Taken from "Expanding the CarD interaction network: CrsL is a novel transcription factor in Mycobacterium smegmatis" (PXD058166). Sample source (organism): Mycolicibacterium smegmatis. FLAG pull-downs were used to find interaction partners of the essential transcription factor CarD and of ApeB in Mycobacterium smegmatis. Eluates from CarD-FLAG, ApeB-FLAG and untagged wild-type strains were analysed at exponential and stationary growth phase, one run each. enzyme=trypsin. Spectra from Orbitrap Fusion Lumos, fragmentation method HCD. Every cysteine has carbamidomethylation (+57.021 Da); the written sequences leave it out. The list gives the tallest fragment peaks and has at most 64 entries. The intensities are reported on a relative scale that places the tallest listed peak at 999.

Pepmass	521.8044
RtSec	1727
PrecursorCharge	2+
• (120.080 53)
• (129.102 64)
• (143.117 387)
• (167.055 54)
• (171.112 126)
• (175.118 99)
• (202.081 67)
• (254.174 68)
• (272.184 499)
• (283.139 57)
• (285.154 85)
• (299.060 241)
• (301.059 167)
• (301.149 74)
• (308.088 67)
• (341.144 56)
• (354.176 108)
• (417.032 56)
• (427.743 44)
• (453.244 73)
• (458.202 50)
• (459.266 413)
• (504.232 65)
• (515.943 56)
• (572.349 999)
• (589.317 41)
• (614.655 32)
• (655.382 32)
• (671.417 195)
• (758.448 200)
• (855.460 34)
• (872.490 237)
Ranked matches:
1. GINSVIGVQR (confidence 99%)
Modified residues: none; Formula: C44H79N15O14; Calculated monoisotopic mass: 1041.5931 Da; Explained intensity: 67%; Cleavages seen: 6 of 9; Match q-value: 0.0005; Source protein: Twin-arginine translocation pathway signal (MSMEI_6634, I7FP48); Species: Mycolicibacterium smegmatis; Order taken from the database: G1-I2, G7-Q9
Fragment matches: a2 at 143.12, b2 at 171.11, y1 at 175.12, NS internal at 202.08, NSV-H2O internal at 283.14, b3 at 285.15, NSV internal at 301.15, b4-H2O at 354.18, y8-H2O++ at 427.74, b5-H2O at 453.24, y4 at 459.27, y5 at 572.35, y6 at 671.42, y7 at 758.45, y8-NH3 at 855.46, y8 at 872.49